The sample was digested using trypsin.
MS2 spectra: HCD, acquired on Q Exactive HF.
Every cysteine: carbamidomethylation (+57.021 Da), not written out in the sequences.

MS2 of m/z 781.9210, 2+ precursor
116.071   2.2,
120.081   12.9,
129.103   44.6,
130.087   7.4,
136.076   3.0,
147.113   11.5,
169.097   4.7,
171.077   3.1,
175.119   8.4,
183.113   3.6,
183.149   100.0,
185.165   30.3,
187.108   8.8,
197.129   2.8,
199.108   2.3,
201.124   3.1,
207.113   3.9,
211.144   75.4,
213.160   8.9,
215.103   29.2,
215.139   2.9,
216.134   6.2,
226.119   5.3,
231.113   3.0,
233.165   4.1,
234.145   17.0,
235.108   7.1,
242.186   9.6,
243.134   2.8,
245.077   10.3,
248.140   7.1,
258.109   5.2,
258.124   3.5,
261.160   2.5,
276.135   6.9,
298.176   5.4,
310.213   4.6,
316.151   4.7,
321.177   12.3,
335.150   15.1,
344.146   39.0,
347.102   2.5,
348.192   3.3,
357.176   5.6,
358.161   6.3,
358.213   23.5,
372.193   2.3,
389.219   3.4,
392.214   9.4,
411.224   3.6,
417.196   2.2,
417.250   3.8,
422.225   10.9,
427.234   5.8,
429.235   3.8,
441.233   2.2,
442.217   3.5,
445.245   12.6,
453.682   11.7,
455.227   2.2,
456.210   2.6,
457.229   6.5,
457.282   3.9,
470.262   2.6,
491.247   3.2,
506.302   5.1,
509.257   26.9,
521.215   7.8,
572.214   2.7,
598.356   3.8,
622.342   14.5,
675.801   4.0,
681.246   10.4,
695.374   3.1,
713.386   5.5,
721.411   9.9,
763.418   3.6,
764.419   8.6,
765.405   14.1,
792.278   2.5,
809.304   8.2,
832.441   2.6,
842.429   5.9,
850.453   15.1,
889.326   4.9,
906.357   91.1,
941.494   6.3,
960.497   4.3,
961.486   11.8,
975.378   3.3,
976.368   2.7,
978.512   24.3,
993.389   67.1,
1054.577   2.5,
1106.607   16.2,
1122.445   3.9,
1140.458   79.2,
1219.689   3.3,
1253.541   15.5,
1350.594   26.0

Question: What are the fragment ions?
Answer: [(147.113, "y_1"), (234.145, "y_2"), (321.177, "y_3"), (422.225, "y_4"), (509.257, "y_5"), (622.342, "y_6"), (721.411, "y_7"), (850.453, "y_8"), (978.512, "y_9"), (1106.607, "y_10"), (1219.689, "y_11"), (215.103, "b_2"), (344.146, "b_3"), (457.229, "b_4"), (713.386, "b_6"), (842.429, "b_7"), (941.494, "b_8"), (1054.577, "b_9"), (129.103, "y_1-18"), (130.087, "y_1-17"), (216.134, "y_2-18"), (491.247, "y_5-18"), (832.441, "y_8-18"), (960.497, "y_9-18"), (961.486, "y_9-17"), (695.374, "b_6-18"), (187.108, "a_2"), (316.151, "a_3"), (429.235, "a_4"), (357.176, "int QEV"), (358.161, "int DEL"), (470.262, "int QEVI")]

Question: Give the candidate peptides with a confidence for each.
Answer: VDELKQEVISTSSK
Estimated probability: 99%